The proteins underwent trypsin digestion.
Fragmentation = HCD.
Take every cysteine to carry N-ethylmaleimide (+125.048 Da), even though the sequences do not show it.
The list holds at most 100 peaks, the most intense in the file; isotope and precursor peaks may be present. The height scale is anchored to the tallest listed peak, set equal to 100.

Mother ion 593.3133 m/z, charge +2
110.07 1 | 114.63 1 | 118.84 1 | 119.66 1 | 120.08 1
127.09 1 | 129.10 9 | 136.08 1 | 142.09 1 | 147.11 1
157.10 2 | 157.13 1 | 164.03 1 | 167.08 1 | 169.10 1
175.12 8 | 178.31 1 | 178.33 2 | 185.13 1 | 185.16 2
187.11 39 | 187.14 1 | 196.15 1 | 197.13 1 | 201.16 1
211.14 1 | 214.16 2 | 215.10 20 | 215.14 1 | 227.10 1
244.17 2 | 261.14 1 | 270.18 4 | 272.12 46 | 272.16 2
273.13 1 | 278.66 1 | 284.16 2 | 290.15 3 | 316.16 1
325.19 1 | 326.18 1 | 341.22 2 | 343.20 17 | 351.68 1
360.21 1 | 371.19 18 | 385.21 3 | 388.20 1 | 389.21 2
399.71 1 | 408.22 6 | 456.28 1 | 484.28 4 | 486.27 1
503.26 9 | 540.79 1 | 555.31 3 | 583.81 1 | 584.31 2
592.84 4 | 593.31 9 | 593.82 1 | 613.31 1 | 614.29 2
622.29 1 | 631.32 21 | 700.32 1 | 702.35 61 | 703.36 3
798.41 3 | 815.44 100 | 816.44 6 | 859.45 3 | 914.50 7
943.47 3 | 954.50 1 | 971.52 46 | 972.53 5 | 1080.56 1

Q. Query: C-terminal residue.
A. R, that is, arginine.

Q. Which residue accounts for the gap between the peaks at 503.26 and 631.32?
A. Peak-to-peak difference 128.06; matches glutamine (Q), residue mass 128.06.

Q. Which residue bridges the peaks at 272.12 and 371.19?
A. Subtraction gives 99.07, which matches the residue mass of valine (V) (99.07).

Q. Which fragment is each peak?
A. 175.12 is y1, 290.15 is y2, 389.21 is y3, 503.26 is y4, 631.32 is y5, 316.16 is y5^2+, 702.35 is y6, 351.68 is y6^2+, 815.44 is y7, 408.22 is y7^2+, 914.50 is y8, 971.52 is y9, 486.27 is y9^2+, 215.10 is b2, 272.12 is b3, 371.19 is b4, 484.28 is b5, 555.31 is b6, 613.31 is y5-18, 614.29 is y5-17, 798.41 is y7-17, 399.71 is y7-17^2+, 954.50 is y9-17, 187.11 is a2, 343.20 is a4, 456.28 is a5, 584.31 is p-18^2+, 593.31 is p^2+, 129.10 is int VG-28, 157.10 is int VG, 157.13 is int LA-28, 185.13 is int LA, 270.18 is int GVL, 341.22 is int GVLA, 273.13 is b3 13C, 593.82 is p^2+ 13C, 703.36 is y6 13C, 816.44 is y7 13C, 972.53 is y9 13C

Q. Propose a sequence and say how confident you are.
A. DVGVLAQNVDR
Confidence: confident, 99%
Also possible: nothing close

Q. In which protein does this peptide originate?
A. RHTO0S10e02982g1_1 (RHTO0S_10e02982g, A0A061BAJ0, Rhodotorula toruloides), residues 169 to 179 (other genes whose proteins hold it: 2).

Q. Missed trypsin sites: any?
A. None were missed.

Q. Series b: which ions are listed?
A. b2, b3, b4, b5 and b6.

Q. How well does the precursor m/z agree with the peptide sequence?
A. The calculated m/z comes out at 593.3148, for an error of -2.4 ppm.